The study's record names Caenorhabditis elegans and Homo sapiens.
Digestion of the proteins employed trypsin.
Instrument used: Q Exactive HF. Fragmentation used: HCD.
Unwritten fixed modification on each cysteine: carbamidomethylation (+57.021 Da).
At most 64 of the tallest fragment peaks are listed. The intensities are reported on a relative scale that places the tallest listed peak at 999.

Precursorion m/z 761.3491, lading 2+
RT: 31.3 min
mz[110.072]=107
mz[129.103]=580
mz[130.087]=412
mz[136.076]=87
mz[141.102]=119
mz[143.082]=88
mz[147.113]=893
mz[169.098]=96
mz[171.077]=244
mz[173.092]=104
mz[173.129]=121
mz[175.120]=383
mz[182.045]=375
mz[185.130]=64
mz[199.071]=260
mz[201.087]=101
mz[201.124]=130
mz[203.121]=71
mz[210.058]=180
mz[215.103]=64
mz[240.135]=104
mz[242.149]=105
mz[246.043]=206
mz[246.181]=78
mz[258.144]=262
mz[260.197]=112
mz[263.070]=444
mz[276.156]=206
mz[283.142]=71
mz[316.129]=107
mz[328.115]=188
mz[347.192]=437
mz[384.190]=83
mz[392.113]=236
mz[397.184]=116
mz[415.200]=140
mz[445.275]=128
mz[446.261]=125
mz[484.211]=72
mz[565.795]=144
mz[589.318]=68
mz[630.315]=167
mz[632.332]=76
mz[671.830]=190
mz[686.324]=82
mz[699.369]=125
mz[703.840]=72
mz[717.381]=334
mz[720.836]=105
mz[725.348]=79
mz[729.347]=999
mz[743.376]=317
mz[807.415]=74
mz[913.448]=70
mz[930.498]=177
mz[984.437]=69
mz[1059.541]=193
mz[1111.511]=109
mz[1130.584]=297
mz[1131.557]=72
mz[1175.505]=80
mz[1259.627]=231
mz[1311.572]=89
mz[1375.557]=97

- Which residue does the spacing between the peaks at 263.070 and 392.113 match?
  They sit 129.043 apart, and that matches glutamate (E) (residue mass 129.043).

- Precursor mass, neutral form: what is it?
  Take the m/z, subtract 1.00728, multiply what remains by 2, and you get 1520.684 Da.

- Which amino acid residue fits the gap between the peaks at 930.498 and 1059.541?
  Here the gap is 129.043, a match for glutamate (E) with its residue mass of 129.043.

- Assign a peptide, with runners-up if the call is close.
  DM[Oxidation]EAENARLEAEK - confident

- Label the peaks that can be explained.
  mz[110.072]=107 unassigned
mz[129.103]=580 y(1)-H2O
mz[130.087]=412 y(1)-NH3
mz[136.076]=87 unassigned
mz[141.102]=119 unassigned
mz[143.082]=88 unassigned
mz[147.113]=893 y(1)
mz[169.098]=96 unassigned
mz[171.077]=244 unassigned
mz[173.092]=104 unassigned
mz[173.129]=121 unassigned
mz[175.120]=383 unassigned
mz[182.045]=375 unassigned
mz[185.130]=64 unassigned
mz[199.071]=260 b(2)-CH4SO
mz[201.087]=101 unassigned
mz[201.124]=130 unassigned
mz[203.121]=71 unassigned
mz[210.058]=180 unassigned
mz[215.103]=64 unassigned
mz[240.135]=104 unassigned
mz[242.149]=105 unassigned
mz[246.043]=206 unassigned
mz[246.181]=78 unassigned
mz[258.144]=262 y(2)-H2O
mz[260.197]=112 unassigned
mz[263.070]=444 b(2)
mz[276.156]=206 y(2)
mz[283.142]=71 unassigned
mz[316.129]=107 unassigned
mz[328.115]=188 b(3)-CH4SO
mz[347.192]=437 y(3)
mz[384.190]=83 unassigned
mz[392.113]=236 b(3)
mz[397.184]=116 unassigned
mz[415.200]=140 unassigned
mz[445.275]=128 unassigned
mz[446.261]=125 unassigned
mz[484.211]=72 unassigned
mz[565.795]=144 y(10)++
mz[589.318]=68 y(5)
mz[630.315]=167 y(11)++
mz[632.332]=76 unassigned
mz[671.830]=190 y(12)-CH4SO++
mz[686.324]=82 unassigned
mz[699.369]=125 unassigned
mz[703.840]=72 y(12)++
mz[717.381]=334 unassigned
mz[720.836]=105 unassigned
mz[725.348]=79 unassigned
mz[729.347]=999 precursor-CH4SO++
mz[743.376]=317 unassigned
mz[807.415]=74 unassigned
mz[913.448]=70 unassigned
mz[930.498]=177 y(8)
mz[984.437]=69 unassigned
mz[1059.541]=193 y(9)
mz[1111.511]=109 unassigned
mz[1130.584]=297 y(10)
mz[1131.557]=72 unassigned
mz[1175.505]=80 b(10)
mz[1259.627]=231 y(11)
mz[1311.572]=89 unassigned
mz[1375.557]=97 unassigned

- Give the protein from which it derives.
  MYOsin heavy chain structural genes (myo-5, Q21000, Caenorhabditis elegans), residues 882 to 894.

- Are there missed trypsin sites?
  Missed sites: 1, after R8.

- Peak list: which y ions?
  y1, y2, y3, y5, y8, y9, y10, y11 and y12.